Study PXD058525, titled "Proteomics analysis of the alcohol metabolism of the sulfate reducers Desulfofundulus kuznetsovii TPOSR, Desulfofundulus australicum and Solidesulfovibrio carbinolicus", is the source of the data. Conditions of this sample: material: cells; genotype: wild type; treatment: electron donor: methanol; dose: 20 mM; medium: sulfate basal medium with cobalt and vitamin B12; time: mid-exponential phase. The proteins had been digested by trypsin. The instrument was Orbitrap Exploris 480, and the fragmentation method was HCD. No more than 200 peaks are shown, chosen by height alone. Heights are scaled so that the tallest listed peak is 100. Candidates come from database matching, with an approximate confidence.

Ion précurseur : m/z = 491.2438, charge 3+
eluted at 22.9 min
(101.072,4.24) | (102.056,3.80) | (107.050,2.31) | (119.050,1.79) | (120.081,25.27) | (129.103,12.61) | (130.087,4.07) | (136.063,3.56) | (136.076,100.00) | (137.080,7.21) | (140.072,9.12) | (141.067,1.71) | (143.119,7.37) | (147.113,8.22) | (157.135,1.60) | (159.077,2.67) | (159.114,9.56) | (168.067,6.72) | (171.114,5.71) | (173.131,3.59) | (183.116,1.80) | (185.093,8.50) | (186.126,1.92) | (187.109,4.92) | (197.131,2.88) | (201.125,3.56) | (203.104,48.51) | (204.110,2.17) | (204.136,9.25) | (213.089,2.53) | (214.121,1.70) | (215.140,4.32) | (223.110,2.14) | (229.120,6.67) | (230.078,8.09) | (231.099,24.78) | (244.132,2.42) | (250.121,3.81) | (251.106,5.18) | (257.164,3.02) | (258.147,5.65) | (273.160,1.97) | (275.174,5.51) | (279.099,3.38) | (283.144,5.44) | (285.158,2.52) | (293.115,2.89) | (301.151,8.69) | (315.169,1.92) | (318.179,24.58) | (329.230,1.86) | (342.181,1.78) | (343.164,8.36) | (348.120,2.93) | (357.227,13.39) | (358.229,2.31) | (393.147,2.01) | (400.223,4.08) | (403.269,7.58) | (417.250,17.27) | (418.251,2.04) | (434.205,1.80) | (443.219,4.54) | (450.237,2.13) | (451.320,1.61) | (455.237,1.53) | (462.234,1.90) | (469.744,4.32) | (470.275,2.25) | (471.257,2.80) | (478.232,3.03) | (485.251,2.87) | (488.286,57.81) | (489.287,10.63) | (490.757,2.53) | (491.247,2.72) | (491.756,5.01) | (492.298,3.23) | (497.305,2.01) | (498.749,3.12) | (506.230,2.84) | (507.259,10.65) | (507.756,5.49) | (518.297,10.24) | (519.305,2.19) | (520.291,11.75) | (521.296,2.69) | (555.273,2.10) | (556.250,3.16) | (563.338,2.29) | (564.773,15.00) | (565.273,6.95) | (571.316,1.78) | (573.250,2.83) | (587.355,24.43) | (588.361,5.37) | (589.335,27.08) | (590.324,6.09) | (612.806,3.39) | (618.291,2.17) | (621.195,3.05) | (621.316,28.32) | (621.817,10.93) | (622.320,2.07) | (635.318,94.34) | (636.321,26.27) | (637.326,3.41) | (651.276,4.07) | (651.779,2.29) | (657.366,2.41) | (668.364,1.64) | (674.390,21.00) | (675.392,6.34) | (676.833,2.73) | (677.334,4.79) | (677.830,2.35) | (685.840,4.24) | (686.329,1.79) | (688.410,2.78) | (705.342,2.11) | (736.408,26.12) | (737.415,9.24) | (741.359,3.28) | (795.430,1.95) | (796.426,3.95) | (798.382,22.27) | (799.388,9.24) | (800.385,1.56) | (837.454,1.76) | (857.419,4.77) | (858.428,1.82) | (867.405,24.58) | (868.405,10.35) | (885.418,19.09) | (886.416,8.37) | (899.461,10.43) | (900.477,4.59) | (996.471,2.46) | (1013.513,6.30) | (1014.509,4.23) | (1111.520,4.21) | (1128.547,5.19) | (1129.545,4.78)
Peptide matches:
1. TELDNYFADKQK: confident
Modified residues: none
Chemical formula: C65H98N16O23
Calculated mass: 1470.6991 Da
Explained intensity: 43%
Cleavages seen: 11 of 11
Protein match: Heme biosynthesis protein HemY (C3Y92_03445, A0A4P6HH80)
Observed mass: 1470.710 Da
Peak assignments: Imm-Q = 101.072 | Imm-E = 102.056 | Imm-F = 120.081 | y1-H2O = 129.103 | y1-NH3 = 130.087 | Imm-Y = 136.076 | Imm-Y isotope = 137.080 | y1 = 147.113 | int(LD-CO) = 201.125 | a2 = 203.104 | b2-H2O = 213.089 | int(LD) = 229.120 | int(DN) = 230.078 | b2 = 231.099 | int(DK) = 244.132 | y2-H2O = 257.164 | y2-NH3 = 258.147 | y2 = 275.174 | int(ADK) = 315.169 | int(LDN) = 343.164 | y3 = 403.269 | y7++ = 450.237 | precursor+++ = 491.247 | y8-NH3++ = 498.749 | int(LDNY) = 506.230 | y8++ = 507.259 | y8++ isotope = 507.756 | y4 = 518.297 | y4 isotope = 519.305 | y9++ = 564.773 | y9++ isotope = 565.273 | y5-H2O = 571.316 | b5 = 573.250 | y5 = 589.335 | y10-NH3++ = 612.806 | y10++ = 621.316 | y10++ isotope = 621.817 | y10++ 2nd isotope = 622.320 | y11-H2O++ = 676.833 | y11++ = 685.840 | y6 = 736.408 | y6 isotope = 737.415 | y7 = 899.461 | y8 = 1013.513 | y8 isotope = 1014.509 | y9-NH3 = 1111.520 | y9 = 1128.547 | y9 isotope = 1129.545
Another precursor seems to contribute: RSLYDYSVAVNGK, charge 3, m/z 491.26; its peaks: y2 = 204.136 | y3 = 318.179 | b3 = 357.227 | y4 = 417.250 | y5 = 488.286 | b4 = 520.291 | y6 = 587.355 | b5 = 635.318 | y7 = 674.390 | b6 = 798.382 | y8 = 837.454 | b7 = 885.418